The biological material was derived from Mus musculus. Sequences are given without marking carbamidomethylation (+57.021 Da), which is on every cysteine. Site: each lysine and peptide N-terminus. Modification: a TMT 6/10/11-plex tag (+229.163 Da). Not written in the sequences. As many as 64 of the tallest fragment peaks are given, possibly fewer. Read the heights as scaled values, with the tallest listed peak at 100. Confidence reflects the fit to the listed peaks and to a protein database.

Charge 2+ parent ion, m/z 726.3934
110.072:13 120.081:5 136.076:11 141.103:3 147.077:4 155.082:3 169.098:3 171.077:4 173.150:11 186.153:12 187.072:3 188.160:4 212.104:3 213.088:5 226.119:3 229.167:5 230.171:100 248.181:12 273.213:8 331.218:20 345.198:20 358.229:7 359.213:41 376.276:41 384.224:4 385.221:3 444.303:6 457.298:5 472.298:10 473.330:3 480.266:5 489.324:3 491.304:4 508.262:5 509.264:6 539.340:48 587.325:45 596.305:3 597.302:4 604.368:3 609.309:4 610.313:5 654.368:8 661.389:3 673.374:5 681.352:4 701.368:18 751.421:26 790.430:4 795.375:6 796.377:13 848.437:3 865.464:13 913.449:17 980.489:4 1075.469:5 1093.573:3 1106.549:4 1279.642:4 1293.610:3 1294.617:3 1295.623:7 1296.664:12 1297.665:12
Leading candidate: Q[+0.9840]IDNPDYK
Probability: 99%
Mods: deamidation on Q1; Share of listed intensity explained: 62%; Bond coverage: 7 of 7; Observed mass: 1450.772 Da; Residues the ladder does not order: none
Interpreted peaks:
376.28	y_1 +K
539.34	y_2 +Y
654.37	y_3 +D
751.42	y_4 +P
865.46	y_5 +N
980.49	y_6 +D
1093.57	y_7 +I
359.21	b_1 +Q[+0.9840]
472.30	b_2 +I
587.33	b_3 +D
701.37	b_4 +N
913.45	b_6 +PD
848.44	y_5-NH3
331.22	a_1
444.30	a_2
673.37	a_4
212.10	internal NP
213.09	internal PD
136.08	Y immonium
230.17	cleaved tag